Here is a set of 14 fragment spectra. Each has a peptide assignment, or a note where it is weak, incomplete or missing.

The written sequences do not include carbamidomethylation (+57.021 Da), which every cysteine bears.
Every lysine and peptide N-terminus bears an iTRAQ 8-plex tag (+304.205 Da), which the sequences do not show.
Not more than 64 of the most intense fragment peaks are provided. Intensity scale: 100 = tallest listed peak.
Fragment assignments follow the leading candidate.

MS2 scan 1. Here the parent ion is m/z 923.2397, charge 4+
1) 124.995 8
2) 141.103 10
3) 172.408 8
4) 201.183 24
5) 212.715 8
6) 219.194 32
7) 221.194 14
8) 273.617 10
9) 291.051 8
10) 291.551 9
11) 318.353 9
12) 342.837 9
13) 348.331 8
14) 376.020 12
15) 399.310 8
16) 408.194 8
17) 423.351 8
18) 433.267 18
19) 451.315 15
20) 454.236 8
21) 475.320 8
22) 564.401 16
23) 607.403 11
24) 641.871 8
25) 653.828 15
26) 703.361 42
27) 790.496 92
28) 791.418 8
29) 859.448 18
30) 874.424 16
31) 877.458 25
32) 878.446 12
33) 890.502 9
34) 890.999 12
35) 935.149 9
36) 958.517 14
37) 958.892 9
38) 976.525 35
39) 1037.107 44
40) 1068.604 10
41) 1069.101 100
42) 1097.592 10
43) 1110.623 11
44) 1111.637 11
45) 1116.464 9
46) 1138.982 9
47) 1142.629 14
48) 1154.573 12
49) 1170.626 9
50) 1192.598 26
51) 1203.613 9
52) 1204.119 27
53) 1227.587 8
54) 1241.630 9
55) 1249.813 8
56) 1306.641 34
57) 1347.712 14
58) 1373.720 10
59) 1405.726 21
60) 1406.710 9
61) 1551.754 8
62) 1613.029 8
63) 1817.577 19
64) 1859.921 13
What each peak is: -
Best hit: no reliable match

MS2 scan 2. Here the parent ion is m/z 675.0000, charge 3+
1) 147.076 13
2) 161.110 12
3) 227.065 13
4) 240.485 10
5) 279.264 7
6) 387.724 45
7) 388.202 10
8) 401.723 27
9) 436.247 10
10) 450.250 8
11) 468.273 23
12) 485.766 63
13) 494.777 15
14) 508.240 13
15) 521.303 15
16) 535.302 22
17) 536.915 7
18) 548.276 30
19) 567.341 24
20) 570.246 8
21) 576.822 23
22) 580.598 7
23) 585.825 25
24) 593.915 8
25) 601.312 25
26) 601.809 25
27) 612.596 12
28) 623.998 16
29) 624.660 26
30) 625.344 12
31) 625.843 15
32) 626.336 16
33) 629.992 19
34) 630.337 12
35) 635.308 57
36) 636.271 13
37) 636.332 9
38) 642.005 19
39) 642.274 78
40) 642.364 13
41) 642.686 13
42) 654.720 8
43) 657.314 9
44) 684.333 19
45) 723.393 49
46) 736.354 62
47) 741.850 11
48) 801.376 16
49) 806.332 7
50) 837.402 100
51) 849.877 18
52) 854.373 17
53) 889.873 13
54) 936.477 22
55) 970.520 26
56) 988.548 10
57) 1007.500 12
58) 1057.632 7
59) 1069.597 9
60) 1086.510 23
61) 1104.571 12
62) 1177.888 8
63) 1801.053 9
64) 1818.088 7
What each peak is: -
Best hit: not identified

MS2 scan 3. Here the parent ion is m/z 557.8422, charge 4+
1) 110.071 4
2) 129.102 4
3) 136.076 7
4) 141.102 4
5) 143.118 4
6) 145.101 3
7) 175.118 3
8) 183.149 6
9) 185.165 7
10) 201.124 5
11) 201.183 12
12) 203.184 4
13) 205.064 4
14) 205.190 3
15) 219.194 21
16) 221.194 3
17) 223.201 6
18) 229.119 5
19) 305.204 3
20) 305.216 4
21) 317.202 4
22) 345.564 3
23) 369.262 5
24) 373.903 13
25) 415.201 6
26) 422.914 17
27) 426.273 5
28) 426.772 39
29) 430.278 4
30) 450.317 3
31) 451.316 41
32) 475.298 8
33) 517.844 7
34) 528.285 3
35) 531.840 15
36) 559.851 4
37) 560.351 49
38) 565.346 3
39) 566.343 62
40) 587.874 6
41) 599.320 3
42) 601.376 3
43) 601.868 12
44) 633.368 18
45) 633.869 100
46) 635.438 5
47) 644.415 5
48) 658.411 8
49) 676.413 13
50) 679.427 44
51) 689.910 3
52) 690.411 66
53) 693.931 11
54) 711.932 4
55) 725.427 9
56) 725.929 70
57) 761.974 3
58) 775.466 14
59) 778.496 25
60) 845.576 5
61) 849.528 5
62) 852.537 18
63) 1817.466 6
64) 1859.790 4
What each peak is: 201.124 [int LN[Deamidated]-28], 205.064 [int GM[Oxidation]], 229.119 [int LN[Deamidated]], 305.216 [cleaved tag], 369.262 [b1^2+], 415.201 [int PIGM[Oxidation]], 426.772 [b2^2+], 451.316 [y1], 475.298 [b3^2+], 528.285 [int PIGM[Oxidation]L], 531.840 [b4^2+], 560.351 [b5^2+], 566.343 [y2], 599.320 [int PIGM[Oxidation]LA], 633.869 [b6^2+], 679.427 [y3], 690.411 [b7^2+], 725.929 [b8^2+], 775.466 [b9^2+], 778.496 [y4], 849.528 [y5], 852.537 [b2]
Best hit: KDPIGM[Oxidation]LAVLN[Deamidated]K (0.90)

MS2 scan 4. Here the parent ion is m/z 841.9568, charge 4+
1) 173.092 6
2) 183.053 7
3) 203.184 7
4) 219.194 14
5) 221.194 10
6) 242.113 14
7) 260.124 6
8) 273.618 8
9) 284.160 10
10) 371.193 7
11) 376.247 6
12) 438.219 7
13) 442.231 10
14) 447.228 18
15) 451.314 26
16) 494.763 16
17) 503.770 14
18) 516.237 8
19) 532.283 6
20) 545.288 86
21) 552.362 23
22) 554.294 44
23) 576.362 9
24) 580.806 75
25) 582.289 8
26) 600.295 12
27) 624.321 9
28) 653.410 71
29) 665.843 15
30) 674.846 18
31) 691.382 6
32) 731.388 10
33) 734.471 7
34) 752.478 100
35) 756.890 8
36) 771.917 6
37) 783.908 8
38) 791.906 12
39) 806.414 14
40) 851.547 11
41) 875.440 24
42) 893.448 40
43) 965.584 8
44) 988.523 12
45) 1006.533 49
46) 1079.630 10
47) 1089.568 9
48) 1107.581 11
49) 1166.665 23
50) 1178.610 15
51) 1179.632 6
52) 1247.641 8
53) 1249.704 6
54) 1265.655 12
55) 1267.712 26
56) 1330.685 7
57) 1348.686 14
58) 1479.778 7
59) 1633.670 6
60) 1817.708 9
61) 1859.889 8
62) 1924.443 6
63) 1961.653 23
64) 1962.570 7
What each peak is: 173.092 [int TA], 242.113 [int TAS-18], 260.124 [int TAS], 376.247 [b1], 451.314 [y1], 552.362 [y2], 576.362 [b3], 653.410 [y3], 691.382 [b4], 734.471 [y4-18], 752.478 [y4], 806.414 [b5], 851.547 [y5], 875.440 [b6-18], 893.448 [b6], 965.584 [y6], 988.523 [b7-18], 1006.533 [b7], 1079.630 [y7], 1089.568 [b8-18], 1107.581 [b8], 1166.665 [y8], 1178.610 [b9], 1179.632 [y21^2+], 1247.641 [b10-18], 1249.704 [y9-18], 1265.655 [b10], 1267.712 [y9], 1348.686 [b11-18], 1479.778 [b12]
Best hit: ATVDDSITASTISASGTTITSNNVVTTK selected as M+1 (0.99)

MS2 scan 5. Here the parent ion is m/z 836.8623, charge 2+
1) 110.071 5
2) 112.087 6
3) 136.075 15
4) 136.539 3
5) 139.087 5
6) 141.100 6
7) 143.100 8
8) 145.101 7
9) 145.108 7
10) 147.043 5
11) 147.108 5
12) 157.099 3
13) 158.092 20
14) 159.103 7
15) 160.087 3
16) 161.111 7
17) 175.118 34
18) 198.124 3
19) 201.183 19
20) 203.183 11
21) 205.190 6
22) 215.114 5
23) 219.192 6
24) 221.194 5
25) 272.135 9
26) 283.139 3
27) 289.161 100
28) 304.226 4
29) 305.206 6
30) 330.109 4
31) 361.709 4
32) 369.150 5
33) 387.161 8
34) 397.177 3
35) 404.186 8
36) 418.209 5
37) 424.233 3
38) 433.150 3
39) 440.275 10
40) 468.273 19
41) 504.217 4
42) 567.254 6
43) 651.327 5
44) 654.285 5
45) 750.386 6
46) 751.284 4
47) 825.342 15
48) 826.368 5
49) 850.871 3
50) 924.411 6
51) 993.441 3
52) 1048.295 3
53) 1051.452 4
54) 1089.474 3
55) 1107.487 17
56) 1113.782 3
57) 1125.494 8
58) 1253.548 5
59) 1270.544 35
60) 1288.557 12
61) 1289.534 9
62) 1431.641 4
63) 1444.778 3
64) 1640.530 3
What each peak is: 112.087 [imm(R-17)], 136.075 [imm(Y)], 157.099 [int VG], 158.092 [y1-17], 175.118 [y1], 215.114 [y2-17], 272.135 [y3-17], 289.161 [y3], 305.206 [cleaved tag], 387.161 [y4-17], 404.186 [y4], 440.275 [a1], 468.273 [b1], 567.254 [y5], 654.285 [y6], 825.342 [y8], 924.411 [y9], 993.441 [y10-98], 1107.487 [y12-98]
Best hit: YGGS[Phospho]VGNSYDGGR (0.99)

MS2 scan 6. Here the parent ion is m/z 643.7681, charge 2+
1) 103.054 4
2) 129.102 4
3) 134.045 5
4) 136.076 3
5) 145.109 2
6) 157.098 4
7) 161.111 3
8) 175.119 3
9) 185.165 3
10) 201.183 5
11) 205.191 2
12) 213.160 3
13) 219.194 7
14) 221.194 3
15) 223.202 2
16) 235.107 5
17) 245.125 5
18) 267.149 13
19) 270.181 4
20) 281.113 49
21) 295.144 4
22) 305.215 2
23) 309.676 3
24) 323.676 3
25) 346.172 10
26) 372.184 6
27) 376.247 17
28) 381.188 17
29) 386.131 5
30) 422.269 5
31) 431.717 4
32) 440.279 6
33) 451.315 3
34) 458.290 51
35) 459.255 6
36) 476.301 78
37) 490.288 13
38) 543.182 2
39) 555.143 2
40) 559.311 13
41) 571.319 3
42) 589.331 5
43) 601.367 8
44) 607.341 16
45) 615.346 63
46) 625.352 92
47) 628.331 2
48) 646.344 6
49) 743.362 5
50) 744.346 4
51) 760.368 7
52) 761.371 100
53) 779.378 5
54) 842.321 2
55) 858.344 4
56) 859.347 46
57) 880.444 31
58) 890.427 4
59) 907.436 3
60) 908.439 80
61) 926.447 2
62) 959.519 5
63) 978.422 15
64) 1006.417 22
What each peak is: 134.045 [y1], 281.113 [y2], 305.215 [cleaved tag], 376.247 [b1], 490.288 [b2], 559.311 [b3-98], 646.344 [b4-98], 761.371 [b5-98], 842.321 [b5-17], 859.347 [b5], 908.439 [b6-98], 978.422 [a6], 1006.417 [b6]
Best hit: ANS[Phospho]SDFFD (0.80); or ANSS[Phospho]DFFD (0.20)

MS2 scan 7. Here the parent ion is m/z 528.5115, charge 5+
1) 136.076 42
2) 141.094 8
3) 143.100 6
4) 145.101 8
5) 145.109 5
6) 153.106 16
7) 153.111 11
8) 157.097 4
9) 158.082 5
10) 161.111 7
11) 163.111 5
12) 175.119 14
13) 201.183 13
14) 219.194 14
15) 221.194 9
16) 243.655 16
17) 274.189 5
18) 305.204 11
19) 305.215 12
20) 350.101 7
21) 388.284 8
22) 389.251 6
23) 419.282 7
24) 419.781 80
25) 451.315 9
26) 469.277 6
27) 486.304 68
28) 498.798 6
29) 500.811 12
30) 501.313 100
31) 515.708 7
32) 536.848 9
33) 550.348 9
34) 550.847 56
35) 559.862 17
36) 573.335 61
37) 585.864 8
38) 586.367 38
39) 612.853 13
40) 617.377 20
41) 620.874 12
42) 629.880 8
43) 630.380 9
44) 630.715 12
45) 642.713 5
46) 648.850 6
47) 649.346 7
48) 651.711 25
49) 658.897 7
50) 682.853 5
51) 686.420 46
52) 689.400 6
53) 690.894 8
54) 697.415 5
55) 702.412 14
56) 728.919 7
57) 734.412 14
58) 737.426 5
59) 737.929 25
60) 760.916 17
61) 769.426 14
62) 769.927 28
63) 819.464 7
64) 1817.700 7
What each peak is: 136.076 [imm(Y)], 175.119 [y1], 243.655 [y4^2+], 305.215 [cleaved tag], 350.101 [int SM[Oxidation]D], 389.251 [y3], 419.781 [b2^2+], 469.277 [y4-17], 486.304 [y4], 501.313 [b3^2+], 515.708 [p-64^5+], 550.847 [b4^2+], 559.862 [y7^2+], 573.335 [y5], 586.367 [b5^2+], 617.377 [y8^2+], 620.874 [b6-18^2+], 629.880 [b6^2+], 630.380 [b6^2+ iso1], 651.711 [b9^3+], 658.897 [y9-64^2+], 686.420 [y6], 689.400 [b10^3+], 690.894 [y9^2+], 702.412 [y10-64^2+], 734.412 [y10^2+], 737.929 [y11-64^2+], 760.916 [b8^2+], 769.927 [y11^2+], 819.464 [y12^2+]
Best hit: TKYVASM[Oxidation]DKLSPITR (0.99)

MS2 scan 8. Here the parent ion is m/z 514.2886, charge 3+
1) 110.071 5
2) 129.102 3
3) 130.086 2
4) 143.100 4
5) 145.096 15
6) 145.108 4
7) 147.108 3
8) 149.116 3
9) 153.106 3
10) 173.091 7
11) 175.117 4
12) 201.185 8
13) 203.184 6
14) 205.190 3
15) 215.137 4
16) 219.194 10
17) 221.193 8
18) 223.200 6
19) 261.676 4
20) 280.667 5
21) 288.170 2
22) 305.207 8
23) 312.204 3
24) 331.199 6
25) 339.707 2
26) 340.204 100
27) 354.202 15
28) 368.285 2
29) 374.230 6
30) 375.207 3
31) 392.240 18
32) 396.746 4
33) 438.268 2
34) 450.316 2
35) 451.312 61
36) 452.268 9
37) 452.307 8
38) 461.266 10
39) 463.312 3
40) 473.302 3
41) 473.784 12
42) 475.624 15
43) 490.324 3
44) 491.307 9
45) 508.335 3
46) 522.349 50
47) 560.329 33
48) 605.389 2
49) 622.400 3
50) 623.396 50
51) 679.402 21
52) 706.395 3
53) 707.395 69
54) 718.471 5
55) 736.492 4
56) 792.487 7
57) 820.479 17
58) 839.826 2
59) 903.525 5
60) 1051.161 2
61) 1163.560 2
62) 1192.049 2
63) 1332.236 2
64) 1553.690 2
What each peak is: 145.096 [int TA-28], 173.091 [int TA], 215.137 [int LT], 261.676 [y2^2+], 305.207 [cleaved tag], 312.204 [y3^2+], 392.240 [b1], 451.312 [y1], 463.312 [a2], 473.302 [b2-18], 491.307 [b2], 522.349 [y2], 560.329 [b3-98], 605.389 [y3-18], 623.396 [y3], 707.395 [b4-98], 718.471 [y4-18], 820.479 [b5-98]
Best hit: SVS[Phospho]FLTAK (0.99)

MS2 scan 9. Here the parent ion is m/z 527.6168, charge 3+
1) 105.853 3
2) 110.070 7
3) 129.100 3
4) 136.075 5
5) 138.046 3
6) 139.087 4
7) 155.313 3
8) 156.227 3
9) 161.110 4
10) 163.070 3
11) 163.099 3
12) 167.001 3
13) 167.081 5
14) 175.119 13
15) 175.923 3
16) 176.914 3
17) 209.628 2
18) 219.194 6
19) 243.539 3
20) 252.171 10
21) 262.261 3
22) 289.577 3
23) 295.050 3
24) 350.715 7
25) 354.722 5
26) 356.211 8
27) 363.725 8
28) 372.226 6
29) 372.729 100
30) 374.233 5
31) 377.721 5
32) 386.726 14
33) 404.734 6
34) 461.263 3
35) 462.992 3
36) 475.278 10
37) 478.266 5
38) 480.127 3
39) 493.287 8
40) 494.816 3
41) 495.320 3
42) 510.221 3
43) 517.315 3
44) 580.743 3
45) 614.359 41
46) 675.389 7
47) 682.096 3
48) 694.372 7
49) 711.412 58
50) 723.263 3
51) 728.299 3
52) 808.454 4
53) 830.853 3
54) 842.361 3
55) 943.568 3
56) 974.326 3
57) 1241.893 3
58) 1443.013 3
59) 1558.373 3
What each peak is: 175.119 [y1], 356.211 [y6^2+], 404.734 [y7^2+], 475.278 [b2-18], 493.287 [b2], 517.315 [y4], 614.359 [y5], 675.389 [b4-98], 694.372 [y6-17], 711.412 [y6], 808.454 [y7]
Best hit: STLS[Phospho]PPPIQTR (0.98)

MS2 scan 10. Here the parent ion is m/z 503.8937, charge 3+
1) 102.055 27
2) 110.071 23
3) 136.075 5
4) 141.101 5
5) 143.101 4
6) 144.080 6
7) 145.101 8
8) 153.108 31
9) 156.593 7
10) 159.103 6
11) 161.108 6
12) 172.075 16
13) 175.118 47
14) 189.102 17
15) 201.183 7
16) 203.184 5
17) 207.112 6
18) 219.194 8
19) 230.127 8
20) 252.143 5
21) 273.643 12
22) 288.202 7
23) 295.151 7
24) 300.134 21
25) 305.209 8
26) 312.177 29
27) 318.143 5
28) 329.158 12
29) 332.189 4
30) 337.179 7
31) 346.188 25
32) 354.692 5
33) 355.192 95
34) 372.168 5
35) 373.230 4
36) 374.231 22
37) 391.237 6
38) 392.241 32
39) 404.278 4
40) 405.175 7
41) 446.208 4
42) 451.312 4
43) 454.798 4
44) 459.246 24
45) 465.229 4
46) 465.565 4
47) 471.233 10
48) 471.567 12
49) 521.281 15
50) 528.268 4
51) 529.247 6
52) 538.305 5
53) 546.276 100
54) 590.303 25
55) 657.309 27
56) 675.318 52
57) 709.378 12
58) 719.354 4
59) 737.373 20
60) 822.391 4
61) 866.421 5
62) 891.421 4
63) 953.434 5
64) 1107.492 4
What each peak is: 110.071 [imm(H)], 136.075 [imm(Y)], 156.593 [y2^2+], 175.118 [y1], 230.127 [y3^2+], 273.643 [y4^2+], 295.151 [y2-17], 305.209 [cleaved tag], 312.177 [y2], 372.168 [int SFH], 392.241 [b1], 459.246 [y3], 471.233 [p-98^3+], 471.567 [p-98^3+ iso1], 528.268 [y4-18], 529.247 [y4-17], 546.276 [y4]
Best hit: SS[Phospho]ANGYSFHR (0.80); or S[Phospho]SANGYSFHR (0.15)

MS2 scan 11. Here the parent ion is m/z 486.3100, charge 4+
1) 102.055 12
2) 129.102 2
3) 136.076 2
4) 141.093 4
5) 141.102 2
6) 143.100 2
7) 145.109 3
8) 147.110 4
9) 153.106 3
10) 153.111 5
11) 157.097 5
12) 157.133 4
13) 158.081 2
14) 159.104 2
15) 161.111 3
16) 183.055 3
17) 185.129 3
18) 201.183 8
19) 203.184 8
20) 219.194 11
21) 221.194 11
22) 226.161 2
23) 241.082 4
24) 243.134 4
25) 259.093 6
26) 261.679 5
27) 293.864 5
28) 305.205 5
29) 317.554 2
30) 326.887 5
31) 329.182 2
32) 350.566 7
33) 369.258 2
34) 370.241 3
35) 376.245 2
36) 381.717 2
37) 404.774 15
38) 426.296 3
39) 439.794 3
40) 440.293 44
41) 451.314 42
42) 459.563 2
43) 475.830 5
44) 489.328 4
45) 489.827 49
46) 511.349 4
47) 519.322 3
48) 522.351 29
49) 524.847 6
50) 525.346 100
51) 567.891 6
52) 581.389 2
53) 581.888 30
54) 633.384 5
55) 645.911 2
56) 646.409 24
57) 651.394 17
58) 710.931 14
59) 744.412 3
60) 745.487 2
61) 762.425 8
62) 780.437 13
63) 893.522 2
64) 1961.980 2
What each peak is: 102.055 [imm(E)], 157.133 [int AI-28], 185.129 [int AI], 226.161 [y1^2+], 241.082 [int EE-18], 243.134 [int IE], 259.093 [int EE], 261.679 [y2^2+], 376.245 [b1], 381.717 [y4-18^2+], 404.774 [b2^2+], 440.293 [b3^2+], 451.314 [y1], 489.827 [b4^2+], 522.351 [y2], 525.346 [b5^2+], 581.888 [b6^2+], 633.384 [y3-18], 646.409 [b7^2+], 651.394 [y3], 710.931 [b8^2+], 762.425 [y4-18], 780.437 [y4], 893.522 [y5]
Best hit: AKAVAIEEAK (0.99)

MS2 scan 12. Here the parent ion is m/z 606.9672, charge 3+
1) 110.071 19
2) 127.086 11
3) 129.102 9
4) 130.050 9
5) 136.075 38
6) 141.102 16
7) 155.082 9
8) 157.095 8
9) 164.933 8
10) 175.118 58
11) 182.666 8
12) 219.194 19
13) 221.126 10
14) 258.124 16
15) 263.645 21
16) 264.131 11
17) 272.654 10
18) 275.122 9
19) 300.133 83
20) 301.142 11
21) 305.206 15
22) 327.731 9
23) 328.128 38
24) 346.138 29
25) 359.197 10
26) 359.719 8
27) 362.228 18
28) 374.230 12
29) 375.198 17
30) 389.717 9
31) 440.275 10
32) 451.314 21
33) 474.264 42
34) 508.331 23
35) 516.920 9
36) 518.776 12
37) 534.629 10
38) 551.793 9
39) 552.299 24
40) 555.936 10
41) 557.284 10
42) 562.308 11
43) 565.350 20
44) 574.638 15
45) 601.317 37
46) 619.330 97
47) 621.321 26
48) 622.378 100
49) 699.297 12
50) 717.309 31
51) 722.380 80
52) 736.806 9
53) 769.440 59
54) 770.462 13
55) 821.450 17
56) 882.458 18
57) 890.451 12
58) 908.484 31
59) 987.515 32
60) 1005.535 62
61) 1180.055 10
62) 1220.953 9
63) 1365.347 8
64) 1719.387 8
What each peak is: 175.118 [y1], 305.206 [cleaved tag], 375.198 [y3], 474.264 [y4], 551.793 [y10^2+], 562.308 [b3-98], 619.330 [b4-98], 699.297 [b4-18], 717.309 [b4], 722.380 [y6], 821.450 [y7], 908.484 [y8], 987.515 [y9-18], 1005.535 [y9]
Best hit: S[Phospho]STGPPSVTFVAER (0.60); or SS[Phospho]TGPPSVTFVAER (0.35); or SST[Phospho]GPPSVTFVAER (0.05)

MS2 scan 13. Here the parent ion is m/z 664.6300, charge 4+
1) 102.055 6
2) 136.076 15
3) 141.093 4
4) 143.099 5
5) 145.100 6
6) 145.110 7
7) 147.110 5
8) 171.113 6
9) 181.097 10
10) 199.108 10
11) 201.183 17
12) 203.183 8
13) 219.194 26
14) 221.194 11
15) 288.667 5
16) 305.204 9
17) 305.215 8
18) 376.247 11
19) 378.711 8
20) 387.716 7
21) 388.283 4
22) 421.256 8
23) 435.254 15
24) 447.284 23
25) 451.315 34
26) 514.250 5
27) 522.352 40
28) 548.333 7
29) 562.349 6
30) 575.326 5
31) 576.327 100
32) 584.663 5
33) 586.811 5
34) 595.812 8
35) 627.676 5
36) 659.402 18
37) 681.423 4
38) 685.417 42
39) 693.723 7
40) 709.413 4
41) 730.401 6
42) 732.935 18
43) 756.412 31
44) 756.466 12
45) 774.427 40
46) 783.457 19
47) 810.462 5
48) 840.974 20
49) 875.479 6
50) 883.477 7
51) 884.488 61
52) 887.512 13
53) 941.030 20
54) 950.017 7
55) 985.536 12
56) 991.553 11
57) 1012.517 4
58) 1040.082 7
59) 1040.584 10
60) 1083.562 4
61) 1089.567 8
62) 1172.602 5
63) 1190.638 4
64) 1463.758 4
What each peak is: 102.055 [imm(E)], 136.076 [imm(Y)], 171.113 [int PT-28], 181.097 [int PT-18], 199.108 [int PT], 305.215 [cleaved tag], 376.247 [b1], 447.284 [b2], 451.315 [y1], 514.250 [int PTLSD], 522.352 [y2], 548.333 [a3], 562.349 [int KE], 576.327 [b3], 659.402 [y6^2+], 681.423 [int TFK], 685.417 [y3], 693.723 [y13^3+], 709.413 [int FKE], 732.935 [y7^2+], 756.412 [b5-18], 774.427 [b5], 783.457 [y8^2+], 810.462 [int TFKE], 840.974 [y9^2+], 875.479 [y10-18^2+], 884.488 [y10^2+], 887.512 [b6], 941.030 [y11^2+], 950.017 [b12^2+], 985.536 [b13^2+], 991.553 [y12^2+], 1040.082 [y13^2+], 1040.584 [y13^2+ iso1], 1089.567 [b8], 1172.602 [b9-18]
Best hit: AAEPTLSDTFKEAYAK selected as M+1 (0.99)

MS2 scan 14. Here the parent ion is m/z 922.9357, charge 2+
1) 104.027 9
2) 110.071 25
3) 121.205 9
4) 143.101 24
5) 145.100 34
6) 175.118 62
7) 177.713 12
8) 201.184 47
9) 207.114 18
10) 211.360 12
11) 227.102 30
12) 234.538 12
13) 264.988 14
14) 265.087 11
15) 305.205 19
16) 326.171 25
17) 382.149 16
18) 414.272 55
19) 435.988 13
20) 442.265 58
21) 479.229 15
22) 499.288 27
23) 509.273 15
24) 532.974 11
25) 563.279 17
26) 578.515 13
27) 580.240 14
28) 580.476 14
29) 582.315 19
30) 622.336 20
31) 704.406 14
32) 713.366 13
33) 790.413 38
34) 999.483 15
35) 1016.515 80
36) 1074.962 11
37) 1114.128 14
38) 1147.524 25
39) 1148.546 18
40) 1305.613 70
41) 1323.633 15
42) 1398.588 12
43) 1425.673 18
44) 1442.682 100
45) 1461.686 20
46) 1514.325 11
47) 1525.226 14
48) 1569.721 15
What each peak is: 110.071 [imm(H)], 175.118 [y1], 227.102 [int PE], 326.171 [int PEV], 414.272 [a1], 442.265 [b1], 499.288 [b2], 563.279 [b8-98^2+], 582.315 [b3-18], 622.336 [y6], 713.366 [b4-18], 790.413 [y8-98], 1016.515 [y10-98], 1147.524 [y11-98], 1148.546 [y11-98 iso1], 1305.613 [y13-98], 1425.673 [b12-98]
Best hit: HGTMPEVS[Phospho]AAASFR (0.95)

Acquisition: Origin (species): Phaeodactylum tricornutum. Acquisition instrument: LTQ Orbitrap Velos.